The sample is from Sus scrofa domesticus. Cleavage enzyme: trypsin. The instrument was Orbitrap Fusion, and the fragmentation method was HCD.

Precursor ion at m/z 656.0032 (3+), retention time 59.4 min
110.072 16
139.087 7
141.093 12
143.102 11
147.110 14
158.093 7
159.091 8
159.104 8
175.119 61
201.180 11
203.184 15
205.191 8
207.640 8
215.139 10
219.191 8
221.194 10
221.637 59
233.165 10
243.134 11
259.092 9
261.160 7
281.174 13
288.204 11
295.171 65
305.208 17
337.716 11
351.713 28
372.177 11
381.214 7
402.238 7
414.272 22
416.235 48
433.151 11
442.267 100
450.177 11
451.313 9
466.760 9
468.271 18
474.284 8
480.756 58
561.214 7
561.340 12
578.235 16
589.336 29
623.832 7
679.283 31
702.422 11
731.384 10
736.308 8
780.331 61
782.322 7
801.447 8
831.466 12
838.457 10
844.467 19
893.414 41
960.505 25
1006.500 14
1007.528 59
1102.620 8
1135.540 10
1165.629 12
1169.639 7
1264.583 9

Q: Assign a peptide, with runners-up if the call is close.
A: (itraq8)-HFLEELLTTQC(cam)DR
Confidence: 99%

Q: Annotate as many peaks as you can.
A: 110.072 (imm. H), 158.093 (y1-NH3), 175.119 (y1), 215.139 (int(LT)), 221.637 (b1++), 233.165 (int(FL-CO)), 243.134 (int(LE)), 259.092 (int(EE)), 261.160 (int(FL)), 295.171 (b2++), 351.713 (b3++), 372.177 (int(LEE)), 414.272 (a1), 416.235 (b4++), 433.151 (y3-NH3), 442.267 (b1), 450.177 (y3), 480.756 (b5++), 561.214 (y4-NH3), 561.340 (a2), 578.235 (y4), 589.336 (b2), 679.283 (y5), 702.422 (b3), 780.331 (y6), 831.466 (b4), 893.414 (y7), 960.505 (b5), 1006.500 (y8), 1135.540 (y9), 1264.583 (y10)

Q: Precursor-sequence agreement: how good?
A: Since the calculated m/z is 656.0050, the error works out to -2.8 ppm.